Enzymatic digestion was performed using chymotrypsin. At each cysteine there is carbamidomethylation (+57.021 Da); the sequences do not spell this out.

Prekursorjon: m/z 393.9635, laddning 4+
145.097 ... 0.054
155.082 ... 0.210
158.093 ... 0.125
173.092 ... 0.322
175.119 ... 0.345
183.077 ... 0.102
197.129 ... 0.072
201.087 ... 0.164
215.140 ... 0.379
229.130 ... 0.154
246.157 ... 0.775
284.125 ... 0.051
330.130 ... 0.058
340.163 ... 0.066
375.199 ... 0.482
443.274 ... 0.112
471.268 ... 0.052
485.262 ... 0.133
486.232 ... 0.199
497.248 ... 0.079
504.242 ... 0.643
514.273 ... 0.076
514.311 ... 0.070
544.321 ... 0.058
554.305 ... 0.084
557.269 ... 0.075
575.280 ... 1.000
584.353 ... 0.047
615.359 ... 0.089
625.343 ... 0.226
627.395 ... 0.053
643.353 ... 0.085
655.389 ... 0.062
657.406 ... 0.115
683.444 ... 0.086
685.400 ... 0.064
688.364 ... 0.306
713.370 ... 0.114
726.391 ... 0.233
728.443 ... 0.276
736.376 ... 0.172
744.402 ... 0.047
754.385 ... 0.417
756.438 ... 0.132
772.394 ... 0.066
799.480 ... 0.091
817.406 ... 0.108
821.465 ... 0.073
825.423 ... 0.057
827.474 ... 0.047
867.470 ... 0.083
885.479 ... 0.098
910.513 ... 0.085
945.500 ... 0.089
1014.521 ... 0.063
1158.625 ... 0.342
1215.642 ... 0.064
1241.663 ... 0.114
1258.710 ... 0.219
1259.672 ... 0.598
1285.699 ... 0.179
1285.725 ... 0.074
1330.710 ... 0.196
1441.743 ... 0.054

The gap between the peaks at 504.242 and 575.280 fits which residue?
The step is 71.038; alanine (A) has residue mass 71.037 and matches it.

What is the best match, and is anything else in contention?
LEATGRKEIAEEAR (high)

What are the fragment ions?
175.119 y1, 246.157 y2, 375.199 y3, 504.242 y4, 575.280 y5, 688.364 y6, 817.406 y7, 945.500 y8, 1158.625 y10, 1259.672 y11, 1330.710 y12, 756.438 b7, 885.479 b8, 158.093 y1-NH3, 229.130 y2-NH3, 486.232 y4-H2O, 557.269 y5-H2O, 1241.663 y11-H2O, 1441.743 y13-H2O, 867.470 b8-H2O, 215.140 a2, 728.443 a7, 145.097 internal-AT-CO, 155.082 internal-AT-H2O, 173.092 internal-AT, 183.077 internal-EA-H2O, 201.087 internal-EA, 330.130 internal-AEE, 443.274 internal-TGRK, 471.268 internal-GRKE

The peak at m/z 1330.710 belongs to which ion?
Ion: y12. m/z: 1330.710. Corresponds to the last 12 residues (ATGRKEIAEEAR), charge 1+.

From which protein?
Probable aconitate hydratase, mitochondrial (aco-2, P34455), residues 304 to 317.

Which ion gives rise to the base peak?
m/z 575.280 is due to y5, that is, the last 5 residues (AEEAR), charge 1+.